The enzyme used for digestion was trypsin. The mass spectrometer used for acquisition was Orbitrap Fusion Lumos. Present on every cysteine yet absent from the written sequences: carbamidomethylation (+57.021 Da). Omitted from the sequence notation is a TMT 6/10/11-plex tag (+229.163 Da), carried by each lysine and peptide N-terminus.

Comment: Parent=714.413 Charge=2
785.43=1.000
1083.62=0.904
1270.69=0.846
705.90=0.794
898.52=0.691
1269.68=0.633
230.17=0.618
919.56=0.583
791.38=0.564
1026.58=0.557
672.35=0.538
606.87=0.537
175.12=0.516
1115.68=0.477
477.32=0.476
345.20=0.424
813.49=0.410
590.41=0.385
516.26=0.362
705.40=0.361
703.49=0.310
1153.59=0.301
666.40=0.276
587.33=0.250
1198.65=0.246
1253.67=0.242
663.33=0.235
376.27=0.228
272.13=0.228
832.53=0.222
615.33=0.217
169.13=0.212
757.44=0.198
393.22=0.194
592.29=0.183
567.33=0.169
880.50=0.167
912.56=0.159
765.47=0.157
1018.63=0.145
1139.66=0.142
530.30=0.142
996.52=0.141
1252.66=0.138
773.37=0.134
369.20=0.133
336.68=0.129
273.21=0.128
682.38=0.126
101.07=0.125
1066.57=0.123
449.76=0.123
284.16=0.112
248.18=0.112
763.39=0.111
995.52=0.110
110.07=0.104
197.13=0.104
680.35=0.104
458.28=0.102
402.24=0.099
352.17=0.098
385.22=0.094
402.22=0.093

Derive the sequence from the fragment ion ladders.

The precursor ion at m/z 714.413 carries charge 2+, so its neutral mass is 1426.811 Da.

y-ion ladder, read starting at the C-terminus, from H2O plus a proton (19.018):
y1 175.12: +156.10 = R
y3 402.24: +227.12 = perhaps A + R, or L/I + N, or Q + V (order unknown)
y4 530.30: +128.06 = Q
y(n) 813.49: +283.19 = residues not identified by this step
y(n) 912.56: +99.07 = V
y(n) 1083.62: +171.06 = perhaps G + N (order unknown)
Intact peptide (MH+) less the final y ion: 344.20 = D with the terminal +229.16

The b series goes from the N-terminus, and its starting value is a proton (1.007):
b1 345.20: +344.19 = D with the terminal +229.16
b2 402.22: +57.02 = G
b3 516.26: +114.04 = N
b4 615.33: +99.07 = V
b5 672.35: +57.02 = G
b6 785.43: +113.08 = L/I
b7 898.52: +113.09 = L/I
b8 1026.58: +128.06 = Q
b9 1139.66: +113.08 = L/I
From the last b ion to the whole peptide (MH+ - H2O): 270.15 = perhaps N + R (order unknown)

Across the two ladders, b 1139.66 to the complement of y 175.12: 114.05 = N

The spectrum is assigned to DGNVGLIQLNR, calculated mass 1426.810 Da. The masses do not tell L from I, so that choice is not read from the ladders.

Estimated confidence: 99%
Identified fragments:
b6 785.43
y10 1083.62
precursor-NH3^2 705.90
b7 898.52
whole tag 230.17
b8 1026.58
b5 672.35
y1 175.12
b1 345.20
y7 813.49
b3 516.26
precursor-H2O^2 705.40
a4 587.33
y2-NH3 272.13
b4 615.33
a6 757.44
y8 912.56
b9 1139.66
y4 530.30
Q immonium 101.07
y3 402.24
y3-NH3 385.22
b2 402.22